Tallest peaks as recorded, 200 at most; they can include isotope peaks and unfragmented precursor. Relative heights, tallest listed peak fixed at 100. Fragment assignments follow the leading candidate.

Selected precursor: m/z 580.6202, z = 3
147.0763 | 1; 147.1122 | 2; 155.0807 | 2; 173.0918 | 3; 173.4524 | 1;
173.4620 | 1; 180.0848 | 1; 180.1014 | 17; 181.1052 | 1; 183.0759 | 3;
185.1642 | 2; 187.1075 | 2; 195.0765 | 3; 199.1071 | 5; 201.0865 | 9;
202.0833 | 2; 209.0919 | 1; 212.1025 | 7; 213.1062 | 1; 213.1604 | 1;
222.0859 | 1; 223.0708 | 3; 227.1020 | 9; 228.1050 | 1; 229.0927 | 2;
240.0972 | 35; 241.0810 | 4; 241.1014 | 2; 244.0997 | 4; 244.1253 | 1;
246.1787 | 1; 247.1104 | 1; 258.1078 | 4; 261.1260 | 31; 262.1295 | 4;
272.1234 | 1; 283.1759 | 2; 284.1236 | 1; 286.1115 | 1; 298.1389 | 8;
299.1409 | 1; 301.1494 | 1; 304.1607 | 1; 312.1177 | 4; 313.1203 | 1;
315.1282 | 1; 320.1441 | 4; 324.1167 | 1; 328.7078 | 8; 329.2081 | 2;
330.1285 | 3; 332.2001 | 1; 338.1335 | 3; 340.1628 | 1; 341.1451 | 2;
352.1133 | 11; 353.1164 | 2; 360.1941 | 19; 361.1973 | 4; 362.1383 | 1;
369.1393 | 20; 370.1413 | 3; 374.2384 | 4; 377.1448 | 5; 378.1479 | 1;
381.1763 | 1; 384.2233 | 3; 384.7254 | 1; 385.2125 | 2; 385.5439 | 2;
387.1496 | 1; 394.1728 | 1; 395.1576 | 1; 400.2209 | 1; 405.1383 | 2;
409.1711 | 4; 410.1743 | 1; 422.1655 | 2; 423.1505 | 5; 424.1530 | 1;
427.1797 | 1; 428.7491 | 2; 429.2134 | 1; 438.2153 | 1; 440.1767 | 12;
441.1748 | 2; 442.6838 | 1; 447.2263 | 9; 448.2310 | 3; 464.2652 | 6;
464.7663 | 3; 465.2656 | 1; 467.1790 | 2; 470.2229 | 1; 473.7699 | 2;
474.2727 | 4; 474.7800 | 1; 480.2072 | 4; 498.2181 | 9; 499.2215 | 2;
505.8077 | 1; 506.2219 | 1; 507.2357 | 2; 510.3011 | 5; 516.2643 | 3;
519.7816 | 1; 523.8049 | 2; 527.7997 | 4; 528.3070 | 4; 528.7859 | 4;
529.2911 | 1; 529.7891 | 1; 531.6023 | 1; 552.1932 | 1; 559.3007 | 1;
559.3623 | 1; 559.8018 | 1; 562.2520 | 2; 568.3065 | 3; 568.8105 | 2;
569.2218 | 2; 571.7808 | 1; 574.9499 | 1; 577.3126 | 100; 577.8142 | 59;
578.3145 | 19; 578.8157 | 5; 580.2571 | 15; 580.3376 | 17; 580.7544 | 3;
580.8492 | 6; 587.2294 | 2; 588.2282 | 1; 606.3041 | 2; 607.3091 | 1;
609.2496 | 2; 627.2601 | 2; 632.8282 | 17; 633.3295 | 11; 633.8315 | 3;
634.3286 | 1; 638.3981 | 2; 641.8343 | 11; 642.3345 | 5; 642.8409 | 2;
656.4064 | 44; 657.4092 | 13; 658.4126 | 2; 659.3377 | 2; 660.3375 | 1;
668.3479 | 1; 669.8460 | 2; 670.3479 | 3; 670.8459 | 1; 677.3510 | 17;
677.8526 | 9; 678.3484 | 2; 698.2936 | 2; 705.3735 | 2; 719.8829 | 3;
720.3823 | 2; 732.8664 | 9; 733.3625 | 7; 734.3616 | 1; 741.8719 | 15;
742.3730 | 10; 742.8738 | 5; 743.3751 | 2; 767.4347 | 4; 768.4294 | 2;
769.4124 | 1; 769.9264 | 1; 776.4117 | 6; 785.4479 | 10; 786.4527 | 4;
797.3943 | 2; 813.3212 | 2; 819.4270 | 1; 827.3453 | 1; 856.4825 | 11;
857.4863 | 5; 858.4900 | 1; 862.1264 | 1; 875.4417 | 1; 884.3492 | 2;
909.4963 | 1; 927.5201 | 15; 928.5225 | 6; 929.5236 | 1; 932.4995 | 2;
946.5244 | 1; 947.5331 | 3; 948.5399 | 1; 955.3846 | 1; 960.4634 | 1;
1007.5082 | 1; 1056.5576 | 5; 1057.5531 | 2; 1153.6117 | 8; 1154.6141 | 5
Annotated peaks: 147.1122 y1 +K; 374.2384 y4 +GGL; 656.4064 y7 +PGK; 328.7078 y7(2+); 785.4479 y8 +E; 856.4825 y9 +A; 428.7491 y9(2+); 927.5201 y10 +A; 464.2652 y10(2+); 1056.5576 y11 +E; 528.7859 y11(2+); 1153.6117 y12 +P; 577.3126 y12(2+); 641.8343 y13(2+) +E; 677.3510 y14(2+) +A; 741.8719 y15(2+) +E; 258.1078 b2 +EQ; 387.1496 b3 +E; 587.2294 b5 +AE; 813.3212 b7 +PE; 767.4347 y8-H2O; 384.2233 y8-H2O(2+); 519.7816 y11-H2O(2+); 568.3065 y12-H2O(2+); 632.8282 y13-H2O(2+); 668.3479 y14-H2O(2+); 732.8664 y15-H2O(2+); 797.3943 y16-NH3(2+); 240.0972 b2-H2O; 241.0810 b2-NH3; 369.1393 b3-H2O; 440.1767 b4-H2O; 569.2218 b5-H2O; 155.0807 int(PG); 173.0918 int(EA-CO); 183.0759 int(EA-H2O); 199.1071 int(EP-CO); 201.0865 int(EA); 209.0919 int(EP-H2O); 227.1020 int(EP); 272.1234 int(EAA); 283.1759 int(PGK); 284.1236 int(EPG); 298.1389 int(AEP); 312.1177 int(EAE-H2O); 330.1285 int(EAE); 427.1797 int(EAEP); 498.2181 int(PEAAE); 510.3011 int(PGKGGL); 228.1050 int(EP)+i; 241.1014 b2-H2O+i; 299.1409 int(AEP)+i; 313.1203 int(EAE-H2O)+i; 329.2081 y7(2+)+i; 370.1413 b3-H2O+i; 384.7254 y8-H2O(2+)+i; 464.7663 y10(2+)+i; 465.2656 y10(2+)+2i; 499.2215 int(PEAAE)+i; 529.2911 y11(2+)+i; 529.7891 y11(2+)+2i; 568.8105 y12-H2O(2+)+i; 577.8142 y12(2+)+i; 578.3145 y12(2+)+2i; 578.8157 y12(2+)+3i; 588.2282 b5+i; 633.3295 y13-H2O(2+)+i; 633.8315 y13-H2O(2+)+2i; 634.3286 y13-H2O(2+)+3i; 642.3345 y13(2+)+i; 642.8409 y13(2+)+2i; 657.4092 y7+i; 658.4126 y7+2i; 677.8526 y14(2+)+i; 678.3484 y14(2+)+2i; 733.3625 y15-H2O(2+)+i; 742.3730 y15(2+)+i; 742.8738 y15(2+)+2i; 743.3751 y15(2+)+3i; 786.4527 y8+i; 857.4863 y9+i; 858.4900 y9+2i; 928.5225 y10+i; 929.5236 y10+2i; 1057.5531 y11+i; 1154.6141 y12+i
ID: EQEAEPEAAEPGKGGLK
Match probability: 99%
Theoretical neutral mass: 1738.8374 Da | Precursor mass error: +0.8 ppm | Backbone bonds with an ion: 11 of 16 | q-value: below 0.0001 | Protein: NDP-sugar pyrophosphorylase family protein (ABID13_005167, A0AA41FHK1) | Location: 226-242

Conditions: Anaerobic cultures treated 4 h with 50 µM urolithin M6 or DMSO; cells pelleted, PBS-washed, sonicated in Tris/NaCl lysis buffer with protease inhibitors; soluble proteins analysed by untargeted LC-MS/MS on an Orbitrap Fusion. Sample details: material: cell lysate; treatment: vehicle (DMSO); time: 4 h. The peptides come from proteins digested with trypsin. Acquired on Orbitrap Fusion.